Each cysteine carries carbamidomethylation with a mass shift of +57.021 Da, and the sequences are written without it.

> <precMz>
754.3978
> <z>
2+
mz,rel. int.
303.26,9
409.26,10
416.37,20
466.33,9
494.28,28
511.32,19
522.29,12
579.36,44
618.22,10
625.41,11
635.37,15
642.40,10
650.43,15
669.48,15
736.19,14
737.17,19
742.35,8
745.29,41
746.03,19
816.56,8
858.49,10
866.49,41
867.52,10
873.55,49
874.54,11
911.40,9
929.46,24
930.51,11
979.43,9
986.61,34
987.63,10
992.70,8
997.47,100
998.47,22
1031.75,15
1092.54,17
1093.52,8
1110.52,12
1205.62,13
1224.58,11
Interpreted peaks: 303.26 = y2 +QR, 416.37 = y3 +I, 579.36 = y4 +Y, 650.43 = y5 +A, 866.49 = y7 +DT, 997.47 = y8 +M, 1110.52 = y9 +I, 1224.58 = y10 +N, 669.48 = y11(2+) +L, 511.32 = b5, 642.40 = b6 +M, 858.49 = b8 +DT, 929.46 = b9 +A, 1092.54 = b10 +Y, 1205.62 = b11 +I, 979.43 = y8-H2O, 494.28 = b5-NH3, 625.41 = b6-NH3, 911.40 = b9-H2O, 745.29 = p-H2O(2+), 867.52 = y7+i, 930.51 = b9+i, 998.47 = y8+i
Best match: GLLNIMDTAYIQR - firm
Modifications: none
Formula: C66H110N18O20S
Theoretical neutral mass: 1506.7864 Da
Error: -3.6 ppm
Intensity explained: 66%
Backbone bonds with an ion: 9 of 12
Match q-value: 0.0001
Observed mass: 1506.781 Da

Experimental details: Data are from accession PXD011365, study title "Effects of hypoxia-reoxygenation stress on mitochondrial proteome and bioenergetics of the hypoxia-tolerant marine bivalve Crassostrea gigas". The sample originates from Magallana gigas. Recorded for this sample: material: gill mitochondria; extract: phosphoprotein-enriched mitochondrial proteins. Proteins were digested with trypsin. Fragment m/z values are accurate only to about 0.5.